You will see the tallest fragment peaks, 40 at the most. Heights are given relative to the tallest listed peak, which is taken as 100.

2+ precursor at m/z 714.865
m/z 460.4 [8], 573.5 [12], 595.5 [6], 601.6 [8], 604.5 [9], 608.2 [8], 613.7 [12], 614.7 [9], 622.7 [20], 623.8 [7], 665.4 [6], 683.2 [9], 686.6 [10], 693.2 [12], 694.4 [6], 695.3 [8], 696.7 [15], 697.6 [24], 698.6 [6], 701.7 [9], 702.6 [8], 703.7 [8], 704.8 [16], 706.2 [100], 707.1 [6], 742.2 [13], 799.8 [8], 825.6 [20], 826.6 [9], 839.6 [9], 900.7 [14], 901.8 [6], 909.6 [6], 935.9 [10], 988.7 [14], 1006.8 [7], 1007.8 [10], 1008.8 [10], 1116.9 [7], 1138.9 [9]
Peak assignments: y7 825.6 | y8 988.7 | b5 604.5 | parent-H2O^2 706.2 | y7 isotope 826.6
Interpretation: LAQQYGDVM[+15.9949]FLK [high]
PTMs: oxidation on M9; Molecular formula: C65H101N15O19S; Calculated monoisotopic mass: 1427.7119 Da; Matched intensity: 31%; Cleavages seen: 2 of 11; Protein: Cytochrome P450-dependent monooxygenase (B2XCJ0); Position in protein: 43-54

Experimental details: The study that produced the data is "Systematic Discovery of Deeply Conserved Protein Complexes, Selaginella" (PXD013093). The biological source of the sample is Selaginella moellendorffii. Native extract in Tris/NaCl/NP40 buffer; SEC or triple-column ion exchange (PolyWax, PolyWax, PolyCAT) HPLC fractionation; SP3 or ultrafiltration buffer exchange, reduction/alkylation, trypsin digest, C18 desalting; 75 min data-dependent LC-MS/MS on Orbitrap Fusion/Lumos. Conditions of this sample: run type: fraction series; material: green tissue; extract: native protein extract, size exclusion chromatography; fraction: SEC fraction 20. Enzyme used for proteolysis: trypsin. For these measurements the instrument was Orbitrap Fusion Lumos. Fragments were measured at unit resolution, so match them within 0.5 m/z.